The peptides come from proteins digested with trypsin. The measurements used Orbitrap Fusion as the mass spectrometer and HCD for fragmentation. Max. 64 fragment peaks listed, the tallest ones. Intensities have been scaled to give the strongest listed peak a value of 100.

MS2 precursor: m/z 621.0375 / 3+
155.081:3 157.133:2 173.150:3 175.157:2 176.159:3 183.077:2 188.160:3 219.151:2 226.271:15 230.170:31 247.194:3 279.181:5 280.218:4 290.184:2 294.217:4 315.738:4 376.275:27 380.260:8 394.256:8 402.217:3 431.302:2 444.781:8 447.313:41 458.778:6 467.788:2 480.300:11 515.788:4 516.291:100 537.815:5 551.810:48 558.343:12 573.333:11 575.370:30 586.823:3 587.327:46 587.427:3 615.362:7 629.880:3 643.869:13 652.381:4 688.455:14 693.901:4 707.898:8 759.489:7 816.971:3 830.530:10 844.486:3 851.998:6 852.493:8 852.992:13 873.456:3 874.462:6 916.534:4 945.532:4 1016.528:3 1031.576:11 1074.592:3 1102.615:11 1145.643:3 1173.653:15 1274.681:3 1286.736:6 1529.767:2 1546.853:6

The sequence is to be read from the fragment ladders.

Precursor at m/z 621.0375 and 3+, hence neutral mass 1860.091 Da.

The y ladder begins at 19.018 (water plus a proton) and is read from the C-terminus:
y1 376.275: +357.257 = K(+229.16)
y2 447.313: +71.038 = A
y3 575.370: +128.057 = Q
y4 688.455: +113.085 = L/I
y5 759.489: +71.034 = A
y6 830.530: +71.041 = A
y8 1074.592: +244.062 = maybe D + E; order not shown
y10 1274.681: +200.089 = maybe A + E; order not shown
From the last y ion up to MH+: 586.42 = K(+229.16) with the terminal +229.16

b series | from N-terminus | start H+ (1.007):
b1 587.427: +586.420 = K(+229.16) with the terminal +229.16
b ion 1031.576: +444.149 = a stretch that the mass alone does not identify
b ion 1102.615: +71.039 = A
b ion 1173.653: +71.038 = A
b ion 1286.736: +113.083 = L/I
Last b ion to whole peptide (MH+, less water): 556.35 = a stretch that the mass alone does not identify

Putting the steps together: [TMT6plex]-K[TMT6plex]{200.089}{244.062}AALQAK[TMT6plex]. This is not a full sequence. L stands for leucine or isoleucine, which have the same mass.

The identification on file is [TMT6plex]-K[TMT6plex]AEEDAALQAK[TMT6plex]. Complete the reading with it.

AE weighs 200.080, for the gap of 200.089.
ED weighs 244.070, for the gap of 244.062.
Total: 1860.093 Da calculated, 1860.091 Da from the precursor.

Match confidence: confident, 99%
Peak annotations:
m/z 376.28: y1
m/z 447.31: y2
m/z 575.37: y3
m/z 688.46: y4
m/z 759.49: y5
m/z 830.53: y6
m/z 1074.59: y8
m/z 1274.68: y10
m/z 587.43: b1
m/z 294.22: b1^2+
m/z 394.26: b3^2+
m/z 458.78: b4^2+
m/z 1031.58: b5
m/z 516.29: b5^2+
m/z 1102.62: b6
m/z 551.81: b6^2+
m/z 1173.65: b7
m/z 587.33: b7^2+
m/z 1286.74: b8
m/z 643.87: b8^2+
m/z 707.90: b9^2+
m/z 558.34: y3-NH3
m/z 615.36: precursor-NH3^3+
m/z 230.17: intact tag